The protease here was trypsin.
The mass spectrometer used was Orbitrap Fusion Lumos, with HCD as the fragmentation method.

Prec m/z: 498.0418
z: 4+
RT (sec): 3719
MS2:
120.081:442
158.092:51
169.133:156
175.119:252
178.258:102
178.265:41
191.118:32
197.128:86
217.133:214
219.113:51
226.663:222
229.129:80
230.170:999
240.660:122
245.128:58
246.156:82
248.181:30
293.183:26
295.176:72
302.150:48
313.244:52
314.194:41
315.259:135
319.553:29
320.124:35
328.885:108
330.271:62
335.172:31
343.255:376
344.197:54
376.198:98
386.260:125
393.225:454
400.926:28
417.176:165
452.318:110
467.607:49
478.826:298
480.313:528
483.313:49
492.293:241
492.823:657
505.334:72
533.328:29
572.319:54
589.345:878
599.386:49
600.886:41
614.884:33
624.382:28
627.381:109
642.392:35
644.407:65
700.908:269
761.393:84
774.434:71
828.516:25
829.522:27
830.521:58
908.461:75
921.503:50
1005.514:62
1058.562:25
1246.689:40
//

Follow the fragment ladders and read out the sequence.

Precursor m/z = 498.0418, charge = 4+, neutral mass = 1988.138 Da.

The y series goes from the C-terminus, and its starting value is water plus a proton (19.018):
y1 175.119: +156.101 = R
y2 246.156: +71.037 = A
y3 393.225: +147.069 = F
y4 492.293: +99.068 = V
y5 589.345: +97.052 = P
y7 761.393: +172.048 = perhaps D + G (order unknown)
y8 908.461: +147.068 = F
y9 1005.514: +97.053 = P
From the last y ion up to MH+: 983.63 = a stretch that the mass alone does not identify

The b series goes from the N-terminus, and its starting value is a proton (1.007):
b1 343.255: +342.248 = L/I with the terminal +229.16
b2 480.313: +137.058 = H
b3 627.381: +147.068 = F

The complement of y 1005.514 lies 357.26 from b 627.381: K(+229.16)

Together the steps give (+229.16)-LHFK(+229.16)PF[172.048 Da]PVFAR, with each open stretch written as its mass. L = Leu or Ile.

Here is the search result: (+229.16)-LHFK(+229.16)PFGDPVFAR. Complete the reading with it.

The gap of 172.048 is GD, calculated 172.048.
The peptide's calculated mass is 1988.140 Da.

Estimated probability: 0.99
Matched peaks:
120.081: F immonium
158.092: y1-NH3+
169.133: internal PV-CO
175.119: y1+
191.118: internal FA-CO
197.128: internal PV
217.133: internal PF-CO
219.113: internal FA
229.129: y2-NH3+
230.170: tag ion
240.660: b2++
245.128: internal PF
246.156: y2+
295.176: y5++
302.150: internal PFG
314.194: b3++
315.259: a1+
320.124: internal FGD
328.885: b4+++
343.255: b1+
344.197: internal PVF
376.198: y3-NH3+
393.225: y3+
417.176: internal PFGD
452.318: a2+
467.607: b8+++
480.313: b2+
492.293: y4+
492.823: b4++
505.334: internal FK(+229.16)
572.319: y5-NH3+
589.345: y5+
599.386: a3+
614.884: b6++
627.381: b3+
642.392: internal HFK(+229.16)
700.908: b8++
761.393: y7+
908.461: y8+
1005.514: y9+